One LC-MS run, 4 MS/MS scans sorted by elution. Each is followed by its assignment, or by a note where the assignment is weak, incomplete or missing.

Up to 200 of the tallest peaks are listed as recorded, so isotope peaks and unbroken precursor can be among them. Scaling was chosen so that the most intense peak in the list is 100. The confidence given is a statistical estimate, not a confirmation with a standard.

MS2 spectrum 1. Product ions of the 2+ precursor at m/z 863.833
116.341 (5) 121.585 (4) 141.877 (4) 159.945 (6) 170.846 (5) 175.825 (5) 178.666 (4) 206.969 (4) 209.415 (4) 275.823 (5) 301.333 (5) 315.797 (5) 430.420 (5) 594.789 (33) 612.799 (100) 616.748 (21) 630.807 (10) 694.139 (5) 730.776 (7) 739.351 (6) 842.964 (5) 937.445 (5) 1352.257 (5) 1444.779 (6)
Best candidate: none found

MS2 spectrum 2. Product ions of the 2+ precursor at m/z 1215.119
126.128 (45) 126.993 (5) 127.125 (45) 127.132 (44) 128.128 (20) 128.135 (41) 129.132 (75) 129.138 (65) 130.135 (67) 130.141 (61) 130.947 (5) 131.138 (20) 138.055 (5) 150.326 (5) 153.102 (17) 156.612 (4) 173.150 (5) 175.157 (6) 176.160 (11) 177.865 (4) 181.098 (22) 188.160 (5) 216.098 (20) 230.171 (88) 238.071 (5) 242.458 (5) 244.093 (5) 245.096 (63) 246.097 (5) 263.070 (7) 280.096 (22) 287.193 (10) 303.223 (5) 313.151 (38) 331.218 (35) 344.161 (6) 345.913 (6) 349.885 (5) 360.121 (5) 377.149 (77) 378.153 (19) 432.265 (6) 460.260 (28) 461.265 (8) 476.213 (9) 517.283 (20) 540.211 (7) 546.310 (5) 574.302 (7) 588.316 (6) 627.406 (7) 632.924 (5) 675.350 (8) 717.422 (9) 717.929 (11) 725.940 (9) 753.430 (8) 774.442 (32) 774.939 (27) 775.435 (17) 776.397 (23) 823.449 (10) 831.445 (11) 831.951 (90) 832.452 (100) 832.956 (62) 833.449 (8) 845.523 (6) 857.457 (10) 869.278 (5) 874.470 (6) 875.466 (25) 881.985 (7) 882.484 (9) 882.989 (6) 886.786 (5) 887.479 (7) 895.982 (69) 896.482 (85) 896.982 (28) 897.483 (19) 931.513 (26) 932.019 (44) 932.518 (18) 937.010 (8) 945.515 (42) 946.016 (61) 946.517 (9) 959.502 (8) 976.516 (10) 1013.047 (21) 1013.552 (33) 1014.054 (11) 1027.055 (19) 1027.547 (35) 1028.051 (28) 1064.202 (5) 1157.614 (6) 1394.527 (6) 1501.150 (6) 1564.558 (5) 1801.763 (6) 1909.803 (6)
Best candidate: unknown

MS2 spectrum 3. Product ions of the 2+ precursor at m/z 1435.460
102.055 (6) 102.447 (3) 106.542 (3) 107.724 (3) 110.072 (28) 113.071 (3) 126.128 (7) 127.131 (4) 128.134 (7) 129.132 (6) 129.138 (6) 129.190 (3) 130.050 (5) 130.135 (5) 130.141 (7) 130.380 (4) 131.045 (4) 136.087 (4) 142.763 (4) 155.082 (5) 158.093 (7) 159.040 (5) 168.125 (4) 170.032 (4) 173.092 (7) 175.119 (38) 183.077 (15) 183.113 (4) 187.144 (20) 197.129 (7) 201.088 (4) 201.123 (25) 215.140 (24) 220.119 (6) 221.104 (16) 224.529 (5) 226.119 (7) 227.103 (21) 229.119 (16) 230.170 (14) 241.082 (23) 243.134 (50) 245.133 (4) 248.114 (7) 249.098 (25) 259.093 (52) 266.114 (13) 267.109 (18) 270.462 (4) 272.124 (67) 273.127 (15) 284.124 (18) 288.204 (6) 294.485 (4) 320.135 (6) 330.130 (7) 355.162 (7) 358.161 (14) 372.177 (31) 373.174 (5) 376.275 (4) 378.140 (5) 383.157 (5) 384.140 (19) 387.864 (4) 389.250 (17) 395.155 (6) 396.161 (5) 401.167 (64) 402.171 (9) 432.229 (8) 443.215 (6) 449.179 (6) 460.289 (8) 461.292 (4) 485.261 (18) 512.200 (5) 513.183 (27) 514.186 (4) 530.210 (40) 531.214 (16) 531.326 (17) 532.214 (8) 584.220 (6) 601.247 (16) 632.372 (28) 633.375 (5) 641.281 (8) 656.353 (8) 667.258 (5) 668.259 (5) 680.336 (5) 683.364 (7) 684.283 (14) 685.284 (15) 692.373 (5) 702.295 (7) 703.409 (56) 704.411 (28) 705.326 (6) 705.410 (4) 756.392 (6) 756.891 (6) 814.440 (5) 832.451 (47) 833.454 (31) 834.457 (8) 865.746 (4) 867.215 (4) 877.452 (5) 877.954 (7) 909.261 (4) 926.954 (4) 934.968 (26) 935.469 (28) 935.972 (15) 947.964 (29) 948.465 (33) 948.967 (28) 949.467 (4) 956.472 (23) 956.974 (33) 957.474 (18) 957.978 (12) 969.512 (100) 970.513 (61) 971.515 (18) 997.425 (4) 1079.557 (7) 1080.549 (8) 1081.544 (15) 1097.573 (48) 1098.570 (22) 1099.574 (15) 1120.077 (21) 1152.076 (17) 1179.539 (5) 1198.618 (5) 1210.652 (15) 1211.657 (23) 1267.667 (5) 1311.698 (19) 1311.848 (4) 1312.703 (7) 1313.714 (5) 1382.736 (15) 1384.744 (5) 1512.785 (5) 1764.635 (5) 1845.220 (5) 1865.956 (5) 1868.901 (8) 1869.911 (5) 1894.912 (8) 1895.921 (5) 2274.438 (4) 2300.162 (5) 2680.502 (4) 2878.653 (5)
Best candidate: not identified

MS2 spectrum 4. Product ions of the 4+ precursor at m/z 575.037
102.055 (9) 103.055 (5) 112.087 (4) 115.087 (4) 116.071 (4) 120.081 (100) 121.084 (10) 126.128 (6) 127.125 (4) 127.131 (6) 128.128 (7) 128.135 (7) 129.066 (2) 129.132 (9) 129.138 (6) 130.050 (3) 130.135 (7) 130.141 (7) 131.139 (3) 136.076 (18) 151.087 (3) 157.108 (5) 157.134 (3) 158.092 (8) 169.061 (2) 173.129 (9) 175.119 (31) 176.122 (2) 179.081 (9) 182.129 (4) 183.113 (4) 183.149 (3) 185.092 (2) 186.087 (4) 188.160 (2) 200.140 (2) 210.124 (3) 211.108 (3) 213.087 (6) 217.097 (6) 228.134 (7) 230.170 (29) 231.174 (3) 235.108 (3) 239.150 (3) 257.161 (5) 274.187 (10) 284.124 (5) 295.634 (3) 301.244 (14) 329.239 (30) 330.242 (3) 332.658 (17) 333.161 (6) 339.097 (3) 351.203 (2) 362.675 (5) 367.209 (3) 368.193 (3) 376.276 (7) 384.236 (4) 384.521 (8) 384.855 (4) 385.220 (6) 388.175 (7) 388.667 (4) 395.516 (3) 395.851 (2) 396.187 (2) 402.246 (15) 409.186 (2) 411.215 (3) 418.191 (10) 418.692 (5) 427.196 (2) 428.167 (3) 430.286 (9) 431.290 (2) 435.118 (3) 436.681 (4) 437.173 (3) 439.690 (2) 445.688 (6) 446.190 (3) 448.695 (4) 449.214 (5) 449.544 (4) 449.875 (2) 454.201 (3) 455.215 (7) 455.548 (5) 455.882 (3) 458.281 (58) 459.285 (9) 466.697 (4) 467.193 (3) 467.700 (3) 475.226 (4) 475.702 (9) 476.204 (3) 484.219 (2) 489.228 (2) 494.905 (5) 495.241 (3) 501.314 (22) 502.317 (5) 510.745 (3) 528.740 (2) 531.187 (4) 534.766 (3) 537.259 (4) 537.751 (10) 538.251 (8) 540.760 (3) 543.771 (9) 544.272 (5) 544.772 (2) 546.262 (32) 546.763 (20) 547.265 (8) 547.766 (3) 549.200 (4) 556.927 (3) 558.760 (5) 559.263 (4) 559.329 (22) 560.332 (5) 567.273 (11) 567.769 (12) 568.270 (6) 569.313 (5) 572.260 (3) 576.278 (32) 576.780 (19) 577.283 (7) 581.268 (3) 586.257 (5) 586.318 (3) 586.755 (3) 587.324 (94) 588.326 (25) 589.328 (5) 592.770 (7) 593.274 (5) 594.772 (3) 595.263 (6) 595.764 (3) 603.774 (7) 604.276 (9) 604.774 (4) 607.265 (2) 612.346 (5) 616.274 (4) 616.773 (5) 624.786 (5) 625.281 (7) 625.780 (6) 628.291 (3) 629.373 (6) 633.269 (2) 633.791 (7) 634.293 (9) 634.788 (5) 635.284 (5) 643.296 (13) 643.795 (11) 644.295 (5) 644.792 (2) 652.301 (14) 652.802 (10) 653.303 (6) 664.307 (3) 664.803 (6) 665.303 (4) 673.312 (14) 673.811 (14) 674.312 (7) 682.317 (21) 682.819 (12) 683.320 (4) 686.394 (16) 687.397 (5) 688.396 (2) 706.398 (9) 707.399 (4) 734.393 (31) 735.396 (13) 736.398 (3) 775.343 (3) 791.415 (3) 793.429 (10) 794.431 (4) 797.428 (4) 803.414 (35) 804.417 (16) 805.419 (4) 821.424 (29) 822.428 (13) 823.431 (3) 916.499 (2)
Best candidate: unidentified

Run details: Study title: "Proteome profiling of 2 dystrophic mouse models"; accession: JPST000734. Organism of origin: Mus musculus. Recorded for this sample: strain: C57BL/6 background; material: tibialis anterior muscle; health: mixed: healthy and Duchenne muscular dystrophy models; multiplexed genotypes: wild type, mdx, mdx52 (3 mice each); fraction: IEF fraction 15. Enzyme used for proteolysis: trypsin. Peptides were fragmented with HCD and the spectra were recorded on Q Exactive.